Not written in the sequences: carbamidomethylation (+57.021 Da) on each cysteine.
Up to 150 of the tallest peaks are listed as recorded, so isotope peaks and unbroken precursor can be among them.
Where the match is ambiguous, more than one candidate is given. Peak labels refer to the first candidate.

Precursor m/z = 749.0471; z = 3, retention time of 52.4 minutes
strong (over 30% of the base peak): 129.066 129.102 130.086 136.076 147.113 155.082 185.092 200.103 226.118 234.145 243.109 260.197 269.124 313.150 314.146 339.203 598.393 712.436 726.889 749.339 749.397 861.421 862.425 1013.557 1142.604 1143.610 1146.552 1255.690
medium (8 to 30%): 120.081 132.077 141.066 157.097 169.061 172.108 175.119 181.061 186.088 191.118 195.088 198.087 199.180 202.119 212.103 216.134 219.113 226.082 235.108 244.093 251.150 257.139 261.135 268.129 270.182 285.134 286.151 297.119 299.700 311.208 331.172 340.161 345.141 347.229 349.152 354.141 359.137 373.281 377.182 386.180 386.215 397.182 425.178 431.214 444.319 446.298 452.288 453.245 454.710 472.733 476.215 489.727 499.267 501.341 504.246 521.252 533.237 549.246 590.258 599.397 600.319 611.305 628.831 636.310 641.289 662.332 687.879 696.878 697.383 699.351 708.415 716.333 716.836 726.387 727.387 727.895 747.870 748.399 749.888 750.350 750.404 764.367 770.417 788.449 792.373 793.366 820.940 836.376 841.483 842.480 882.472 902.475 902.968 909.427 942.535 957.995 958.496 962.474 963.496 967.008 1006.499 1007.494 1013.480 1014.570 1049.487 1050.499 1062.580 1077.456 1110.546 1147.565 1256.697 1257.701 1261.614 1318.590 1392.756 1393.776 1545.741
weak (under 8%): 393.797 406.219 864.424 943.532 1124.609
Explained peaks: 147.113 y1+ +K, 260.197 y2+ +I, 373.281 y3+ +L, 444.319 y4+ +A, 501.341 y5+ +G, 598.393 y6+ +P, 299.700 y6++, 712.436 y7+ +N, 841.483 y8+ +E, 942.535 y9+ +T, 1013.557 y10+ +A, 1142.604 y11+ +E, 1255.690 y12+ +L, 1392.756 y13+ +H, 696.878 y13++, 770.417 y14++ +F, 820.940 y15++ +T, 902.475 y16++ +Y, 129.066 b2+ +AG, 200.103 b3+ +A, 314.146 b4+ +N, 129.102 y1-H2O+, 130.086 y1-NH3+, 687.879 y13-H2O++, 297.119 b4-NH3+, 425.178 b5-NH3+, 172.108 a3+, 286.151 a4+, 226.118 PGA internal, 243.109 GAN internal, 269.124 NPG internal, 339.203 PGAL internal, 340.161 NPGA internal, 345.141 TEN internal, 386.180 TFH internal, 452.288 PGALI internal, 499.267 TFHL internal, 549.246 YTFH internal, 120.081 imm. F, 136.076 imm. Y, 599.397 y6+ 13C, 697.383 y13++ 13C, 842.480 y8+ 13C, 943.532 y9+ 13C, 1143.610 y11+ 13C, 1256.697 y12+ 13C, 1257.701 y12+ 13C2
Peptide candidates:
1. AGANQYTFHLEATENPGALIK	0.99
Modified residues: none | Formula: C100H153N27O32 | Calculated monoisotopic mass: 2244.1175 Da | Explained intensity: 43% | Species: Homo sapiens | Observed mass: 2244.119 Da | Stretches of unproven order: A1-G2

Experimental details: The origin of the sample is Homo sapiens. The sample: clinical group: histologically normal; time: adult; material: monocytes; extract: basic reversed-phase peptide fractionation; method: basic reversed-phase fractionation, LTQ Orbitrap Elite; fraction: 14. Fragmentation used: HCD.